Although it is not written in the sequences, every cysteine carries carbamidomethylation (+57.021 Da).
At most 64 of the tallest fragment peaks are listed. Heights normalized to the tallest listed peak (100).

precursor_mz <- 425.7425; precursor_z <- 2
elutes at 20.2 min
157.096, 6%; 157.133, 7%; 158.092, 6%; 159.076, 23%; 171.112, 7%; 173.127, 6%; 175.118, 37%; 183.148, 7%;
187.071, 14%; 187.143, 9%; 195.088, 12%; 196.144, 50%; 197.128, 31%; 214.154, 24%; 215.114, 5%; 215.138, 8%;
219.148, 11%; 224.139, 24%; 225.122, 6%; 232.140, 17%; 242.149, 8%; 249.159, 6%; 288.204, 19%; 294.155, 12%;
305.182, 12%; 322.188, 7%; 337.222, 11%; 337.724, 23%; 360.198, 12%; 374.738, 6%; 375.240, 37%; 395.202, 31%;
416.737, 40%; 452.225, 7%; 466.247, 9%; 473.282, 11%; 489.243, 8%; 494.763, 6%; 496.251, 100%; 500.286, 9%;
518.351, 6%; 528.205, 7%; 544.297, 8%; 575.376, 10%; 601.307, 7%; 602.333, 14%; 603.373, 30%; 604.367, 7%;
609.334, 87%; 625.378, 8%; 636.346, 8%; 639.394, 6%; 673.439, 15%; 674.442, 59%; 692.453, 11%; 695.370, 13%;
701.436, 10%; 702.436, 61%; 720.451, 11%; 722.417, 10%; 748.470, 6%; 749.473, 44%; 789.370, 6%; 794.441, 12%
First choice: QLITYGR
ID confidence: 65%
Close rivals: QLLTYGR, 30%
The sequence fits with Ile and with Leu.
Observed mass: 849.470 Da
Identified fragments, assuming the first: 175.118 y1; 232.140 y2; 395.202 y3; 496.251 y4; 609.334 y5; 722.417 y6; 242.149 b2; 158.092 y1-NH3; 215.114 y2-NH3; 224.139 b2-H2O; 225.122 b2-NH3; 337.222 b3-H2O; 214.154 a2; 416.737 p-H2O²⁺

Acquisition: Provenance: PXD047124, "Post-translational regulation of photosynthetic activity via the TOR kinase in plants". Sample: Nicotiana benthamiana. Sample conditions: material: leaf; treatment: biotin labelling; time: 2 h; extract: streptavidin enrichment of biotinylated proteins. The proteins had been digested by trypsin. The mass spectrometer used was Q Exactive, with HCD as the fragmentation method.